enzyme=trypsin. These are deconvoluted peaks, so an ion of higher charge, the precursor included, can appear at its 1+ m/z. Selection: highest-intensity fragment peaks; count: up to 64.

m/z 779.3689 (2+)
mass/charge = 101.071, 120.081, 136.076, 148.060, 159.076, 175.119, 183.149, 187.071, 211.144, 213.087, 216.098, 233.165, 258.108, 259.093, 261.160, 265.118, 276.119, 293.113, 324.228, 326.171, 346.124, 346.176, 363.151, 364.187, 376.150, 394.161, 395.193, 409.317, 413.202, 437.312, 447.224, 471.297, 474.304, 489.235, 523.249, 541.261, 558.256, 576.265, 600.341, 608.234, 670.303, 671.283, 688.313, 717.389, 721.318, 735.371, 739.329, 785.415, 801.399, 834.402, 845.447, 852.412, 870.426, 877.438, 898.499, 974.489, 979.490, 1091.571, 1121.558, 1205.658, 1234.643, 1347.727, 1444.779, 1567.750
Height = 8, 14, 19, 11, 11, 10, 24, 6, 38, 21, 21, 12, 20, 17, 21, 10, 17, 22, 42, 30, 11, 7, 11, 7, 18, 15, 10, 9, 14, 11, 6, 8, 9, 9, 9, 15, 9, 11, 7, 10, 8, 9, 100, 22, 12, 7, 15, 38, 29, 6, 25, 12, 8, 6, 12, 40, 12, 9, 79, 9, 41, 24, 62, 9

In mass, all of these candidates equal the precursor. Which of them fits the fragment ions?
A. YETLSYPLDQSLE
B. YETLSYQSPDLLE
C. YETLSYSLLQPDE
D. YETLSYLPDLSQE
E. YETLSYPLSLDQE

Choose D, YETLSYLPDLSQE.

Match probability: 99%
Peak identities: [(688.31, "y6"), (326.17, "internal LPD"), (801.40, "y7"), (293.11, "b2"), (258.11, "y2-H2O"), (136.08, "imm(Y)"), (376.15, "b3-H2O"), (259.09, "y2-NH3"), (276.12, "y2"), (394.16, "b3"), (739.33, "b6-H2O"), (541.26, "internal PDLSQ"), (413.20, "internal PDLS"), (852.41, "b7-H2O"), (346.12, "y3-NH3"), (148.06, "y1"), (363.15, "y3"), (576.27, "b5-H2O"), (265.12, "a2"), (671.28, "y6-NH3"), (489.24, "b4-H2O"), (101.07, "imm(Q)"), (870.43, "b7"), (670.30, "y6-H2O"), (346.18, "internal LSY-H2O"), (364.19, "internal LSY")]